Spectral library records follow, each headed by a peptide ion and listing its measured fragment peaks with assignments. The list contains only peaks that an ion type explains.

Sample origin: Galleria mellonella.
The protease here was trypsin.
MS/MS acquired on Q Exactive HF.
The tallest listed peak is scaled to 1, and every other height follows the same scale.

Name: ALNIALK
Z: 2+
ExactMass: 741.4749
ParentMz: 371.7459
mass/charge	relative abundance	annotation
558.362	1.00	y_5+
299.172	0.87	b_3+
331.235	0.60	y_3+
260.197	0.48	y_2+
444.319	0.25	y_4+
541.336	0.23	y_5-NH3+
671.447	0.20	y_6+
412.256	0.16	b_4+
282.145	0.11	b_3-NH3+
341.220	0.11	internal-LNI
242.187	0.08	y_2-H2O+
395.228	0.05	b_4-NH3+
384.261	0.05	a_4+
271.176	0.05	a_3+
281.162	0.03	b_3-H2O+
654.421	0.03	y_6-NH3+
//
Estimated probability: 98%

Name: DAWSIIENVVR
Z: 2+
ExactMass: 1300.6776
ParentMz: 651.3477
mass/charge	relative abundance	annotation
729.427	1.00	y_6+
929.542	0.97	y_8+
842.511	0.43	y_7+
616.343	0.39	y_5+
442.174	0.20	b_4-H2O+
487.301	0.17	y_4+
373.153	0.13	b_3+
460.184	0.08	b_4+
256.108	0.07	internal-WS-H2O
1115.617	0.07	y_9+
201.124	0.06	internal-SI
274.119	0.06	internal-WS
274.187	0.06	y_2+
555.258	0.06	b_5-H2O+
246.126	0.04	internal-WS-CO
357.178	0.04	internal-IEN
911.528	0.04	y_8-H2O+
257.162	0.03	y_2-NH3+
456.248	0.03	internal-IENV
343.161	0.03	internal-ENV
244.094	0.03	internal-EN
598.332	0.03	y_5-H2O+
258.123	0.02	internal-AW
373.257	0.02	y_3+
214.119	0.02	internal-NV
355.138	0.02	b_3-H2O+
227.176	0.02	internal-II
243.134	0.02	internal-IE
//
Estimated probability: 99%

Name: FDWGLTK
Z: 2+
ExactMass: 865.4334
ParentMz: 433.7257
mass/charge	relative abundance	annotation
248.161	1.00	y_2+
604.345	0.67	y_5+
719.375	0.58	y_6+
418.267	0.53	y_4+
359.136	0.34	internal-DWG
230.151	0.31	y_2-H2O+
361.247	0.16	y_3+
701.369	0.13	y_6-H2O+
263.102	0.13	b_2+
587.321	0.11	y_5-NH3+
245.093	0.09	b_2-H2O+
201.124	0.08	y_4-NH3++
//
Estimated probability: 99%

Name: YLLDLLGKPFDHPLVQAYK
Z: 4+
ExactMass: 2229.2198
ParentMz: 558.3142
mass/charge	relative abundance	annotation
249.160	1.00	a_2+
342.204	0.64	internal-LLD
657.848	0.60	y_11++
818.482	0.53	y_7+
229.119	0.45	internal-LD
1314.687	0.35	y_11+
201.124	0.30	internal-LD-CO
750.404	0.23	y_13++
277.155	0.21	b_2+
807.444	0.20	y_14++ iso1
409.738	0.20	y_7++
608.342	0.19	y_5+
360.156	0.18	internal-PFD
310.178	0.17	y_2+
955.542	0.17	y_8+
381.215	0.14	y_3+
721.429	0.12	y_6+
806.945	0.11	y_14++
211.144	0.10	internal-PL
497.217	0.09	internal-PFDH
227.176	0.09	internal-LL
672.377	0.09	internal-PLVQAY
299.211	0.08	internal-LGK
509.274	0.08	y_4+
//
Estimated probability: 99%